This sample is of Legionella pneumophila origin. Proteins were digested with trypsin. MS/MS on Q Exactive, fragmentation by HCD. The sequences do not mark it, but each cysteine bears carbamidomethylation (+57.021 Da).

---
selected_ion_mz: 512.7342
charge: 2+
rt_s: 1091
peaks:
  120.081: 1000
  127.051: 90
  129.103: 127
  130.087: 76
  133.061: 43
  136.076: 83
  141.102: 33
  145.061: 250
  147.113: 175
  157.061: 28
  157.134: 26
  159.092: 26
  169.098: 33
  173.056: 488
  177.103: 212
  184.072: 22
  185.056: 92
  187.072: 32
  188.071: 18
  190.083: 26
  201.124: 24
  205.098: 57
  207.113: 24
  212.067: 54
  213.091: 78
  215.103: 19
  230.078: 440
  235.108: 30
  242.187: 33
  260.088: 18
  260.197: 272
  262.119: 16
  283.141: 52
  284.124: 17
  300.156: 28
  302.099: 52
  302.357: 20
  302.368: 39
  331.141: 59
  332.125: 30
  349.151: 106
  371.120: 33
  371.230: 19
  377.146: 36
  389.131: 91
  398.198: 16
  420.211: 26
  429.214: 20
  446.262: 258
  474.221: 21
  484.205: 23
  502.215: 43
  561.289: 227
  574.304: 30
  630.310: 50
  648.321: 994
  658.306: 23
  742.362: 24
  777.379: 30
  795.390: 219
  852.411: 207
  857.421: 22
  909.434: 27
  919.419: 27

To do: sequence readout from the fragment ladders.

Neutral precursor mass: 1023.454 Da, from m/z 512.7342 at charge 2+.

y series from the C-terminal end, starting value H2O + H+ (19.018):
y1 147.113: +128.095 = K
y2 260.197: +113.084 = L/I
y(n) 446.262: +186.065 = tentatively W, or A + D, or E + G, order unknown
y(n) 561.289: +115.027 = D
y(n) 648.321: +87.032 = S
y(n) 795.390: +147.069 = F
y(n) 852.411: +57.021 = G
y(n) 909.434: +57.023 = G
Step from the final y ion to the whole peptide (MH+): 115.03 = D

b ladder, read from the N-terminal end, beginning with a proton (1.007):
b2 173.056: +172.049 = tentatively D + G, order unknown
b3 230.078: +57.022 = G
b4 377.146: +147.068 = F

These singly charged ions give only part of the sequence: DGGFSD{186.065}LK. Any L could be I.

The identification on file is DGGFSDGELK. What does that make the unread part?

GE accounts for the 186.065 gap (calc. 186.064).
Calculated mass 1023.451 Da; observed 1023.454 Da.

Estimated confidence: 99%
Fragment assignments:
mz,ion
120.08,imm. F
648.32,y_6
173.06,b_2
230.08,b_3
260.20,y_2
446.26,y_4
145.06,a_2
561.29,y_5
795.39,y_7
177.10,int. GF-CO
852.41,y_8
147.11,y_1
129.10,y_1-H2O
349.15,a_4
389.13,int. SDGE
130.09,y_1-NH3
205.10,int. GF
212.07,b_3-H2O
302.10,int. DGE
630.31,y_6-H2O
377.15,b_4
242.19,y_2-H2O
187.07,int. GE
777.38,y_7-H2O
235.11,int. FS
300.16,int. GEL
909.43,y_9
207.11,int. FS-CO
371.23,y_3-H2O
260.09,int. SDG
262.12,int. GGF
398.20,y_7++